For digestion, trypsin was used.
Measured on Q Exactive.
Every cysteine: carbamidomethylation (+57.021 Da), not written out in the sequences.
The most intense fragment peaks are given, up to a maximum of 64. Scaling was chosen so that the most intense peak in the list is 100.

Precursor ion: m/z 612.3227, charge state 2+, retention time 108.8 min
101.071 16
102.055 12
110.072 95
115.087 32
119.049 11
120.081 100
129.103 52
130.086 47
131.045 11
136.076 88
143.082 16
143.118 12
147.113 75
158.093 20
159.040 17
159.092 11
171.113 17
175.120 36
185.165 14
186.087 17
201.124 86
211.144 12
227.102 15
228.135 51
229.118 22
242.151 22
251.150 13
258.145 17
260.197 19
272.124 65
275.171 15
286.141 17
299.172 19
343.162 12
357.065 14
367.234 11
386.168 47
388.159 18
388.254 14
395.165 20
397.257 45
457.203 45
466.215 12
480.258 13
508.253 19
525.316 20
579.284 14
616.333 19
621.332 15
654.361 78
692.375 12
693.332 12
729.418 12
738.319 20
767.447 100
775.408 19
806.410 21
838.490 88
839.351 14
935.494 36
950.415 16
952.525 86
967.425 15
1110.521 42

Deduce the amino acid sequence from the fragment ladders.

Precursor neutral mass is 1222.631 Da (m/z 612.3227, charge state 2+).

The y series goes from the C-terminus, and its starting value is water plus a proton (19.018):
y1 147.113: +128.095 = K
y2 260.197: +113.084 = L/I
y3 397.257: +137.060 = H
y4 525.316: +128.059 = Q
y5 654.361: +129.045 = E
y6 767.447: +113.086 = L/I
y7 838.490: +71.043 = A
y8 952.525: +114.035 = N
Subtract the last y ion from the whole peptide (MH+): 271.11 = perhaps D + R (order unknown)

Series: b; read from: N-terminus; start: a proton (1.007):
b1 159.040: +158.033 = D with the terminal +43.01
b2 272.124: +113.084 = L/I
b3 386.168: +114.044 = N
b4 457.203: +71.035 = A

The matching sequence is [Carbamyl]-DINALEQHIK, which has a calculated mass of 1222.631 Da. The ladders do not distinguish L from I.

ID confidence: 0.90
Peak annotations: 147.113 = y1 | 260.197 = y2 | 397.257 = y3 | 525.316 = y4 | 654.361 = y5 | 767.447 = y6 | 838.490 = y7 | 952.525 = y8 | 159.040 = b1 | 272.124 = b2 | 386.168 = b3 | 457.203 = b4 | 129.103 = y1-H2O | 130.086 = y1-NH3 | 935.494 = y8-NH3 | 131.045 = a1 | 158.093 = int NA-CO | 186.087 = int NA | 228.135 = int IN | 251.150 = int HI | 299.172 = int INA | 395.165 = int EQH | 508.253 = int LEQH | 101.071 = imm. Q | 102.055 = imm. E | 110.072 = imm. H